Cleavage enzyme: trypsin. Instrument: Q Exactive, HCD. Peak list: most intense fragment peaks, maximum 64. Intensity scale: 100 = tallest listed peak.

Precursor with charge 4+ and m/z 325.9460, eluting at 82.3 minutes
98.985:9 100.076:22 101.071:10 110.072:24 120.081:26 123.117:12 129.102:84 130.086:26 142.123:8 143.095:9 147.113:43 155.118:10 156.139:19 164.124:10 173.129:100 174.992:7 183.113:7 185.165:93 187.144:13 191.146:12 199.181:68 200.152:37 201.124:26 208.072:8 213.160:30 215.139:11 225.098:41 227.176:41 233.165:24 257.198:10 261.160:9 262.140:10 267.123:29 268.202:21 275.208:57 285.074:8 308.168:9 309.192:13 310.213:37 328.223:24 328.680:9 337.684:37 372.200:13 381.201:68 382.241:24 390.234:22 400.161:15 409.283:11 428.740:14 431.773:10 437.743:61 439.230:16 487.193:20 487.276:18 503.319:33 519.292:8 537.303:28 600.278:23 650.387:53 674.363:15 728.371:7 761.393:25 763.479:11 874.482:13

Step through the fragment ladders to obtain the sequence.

The uncharged mass of the precursor at m/z 325.9460 (4+) is 1299.755 Da.

Here is the y series, read from the C-terminus and starting from water plus a proton (19.018):
y1 147.113: +128.095 = K
y2 275.208: +128.095 = K
y3 390.234: +115.026 = D
y4 537.303: +147.069 = F
y5 674.363: +137.060 = H
y6 761.393: +87.030 = S
y7 874.482: +113.089 = L/I
Taking the last y ion from MH+ leaves 426.28 = an unresolved gap

From the N-terminus, the b series, with one proton (1.007) as its origin:
b2 227.176: +226.169 = a mass that would fit L/I + L/I
b3 328.223: +101.047 = T

From b 328.223, y 874.482 and the neutral mass: 99.06 = V

That gives (226.169 Da)TVLSHFDKK; these steps do not settle the rest. Read L as L or I.

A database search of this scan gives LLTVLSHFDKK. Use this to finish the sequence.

Gap 226.169 -> LL (226.168)
The whole peptide comes to 1299.755 Da, against 1299.755 measured.

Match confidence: 99%
Ions assigned: TV-CO internal = 173.129, VL-CO internal = 185.165, y1-H2O = 129.102, a2 = 199.181, y6(2+) = 381.201, y7(2+) = 437.743, y2 = 275.208, y1 = 147.113, SH internal = 225.098, b2 = 227.176, b3-H2O = 310.213, y5(2+) = 337.684, VL internal = 213.160, y4 = 537.303, imm F = 120.081, y1-NH3 = 130.086, TV internal = 201.124, y6 = 761.393, imm H = 110.072, b3 = 328.223, y3 = 390.234, SHFD internal = 487.193, y8(2+) = 487.276, HFD internal = 400.161, y5 = 674.363, y7-H2O(2+) = 428.740, y7 = 874.482, LT-CO internal = 187.144, y6-H2O(2+) = 372.200, b4-H2O = 409.283, LT internal = 215.139, y2-H2O = 257.198, y5-H2O(2+) = 328.680, y4-H2O = 519.292, TV-H2O internal = 183.113